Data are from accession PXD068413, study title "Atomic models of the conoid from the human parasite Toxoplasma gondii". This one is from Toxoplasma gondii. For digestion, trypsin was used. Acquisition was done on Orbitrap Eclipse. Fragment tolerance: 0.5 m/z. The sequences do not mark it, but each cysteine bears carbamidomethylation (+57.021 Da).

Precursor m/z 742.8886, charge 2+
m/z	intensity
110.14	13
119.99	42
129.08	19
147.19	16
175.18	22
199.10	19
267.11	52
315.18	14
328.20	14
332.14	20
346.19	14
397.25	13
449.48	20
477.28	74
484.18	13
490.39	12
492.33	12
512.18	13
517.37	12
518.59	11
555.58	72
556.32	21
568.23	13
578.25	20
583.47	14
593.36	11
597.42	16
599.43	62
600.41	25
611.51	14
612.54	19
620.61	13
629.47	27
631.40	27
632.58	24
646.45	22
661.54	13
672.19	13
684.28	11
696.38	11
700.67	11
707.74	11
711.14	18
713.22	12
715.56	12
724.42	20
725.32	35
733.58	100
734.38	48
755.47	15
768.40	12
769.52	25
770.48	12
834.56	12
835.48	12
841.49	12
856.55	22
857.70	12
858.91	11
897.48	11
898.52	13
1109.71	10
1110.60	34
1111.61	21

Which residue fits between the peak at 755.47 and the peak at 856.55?
With a residue mass of 101.05, threonine (T) matches the gap of 101.08.

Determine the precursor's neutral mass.
Neutral mass: 1483.763 Da; formula: (m/z − 1.00728) × 2.

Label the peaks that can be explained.
y1 +K (147.19), y3 +QG (332.14), y6 +PAV (599.43), y8 +GV (755.47), y9 +T (856.55), b6 (629.47), y1-H2O (129.08), y3-NH3 (315.18), b4-NH3 (397.25), b5-NH3 (484.18), b8-H2O (769.52), parent-H2O 2+ (733.58), y6 13C (600.41), b8-H2O 13C (770.48), y9 13C (857.70)

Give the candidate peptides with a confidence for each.
  QGLDSQTGVPAVQGK: 98%

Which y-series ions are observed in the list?
y1, y3, y6, y8 and y9.

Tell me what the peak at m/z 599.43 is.
m/z 599.43 = y6; the last 6 residues (PAVQGK), charge 1+.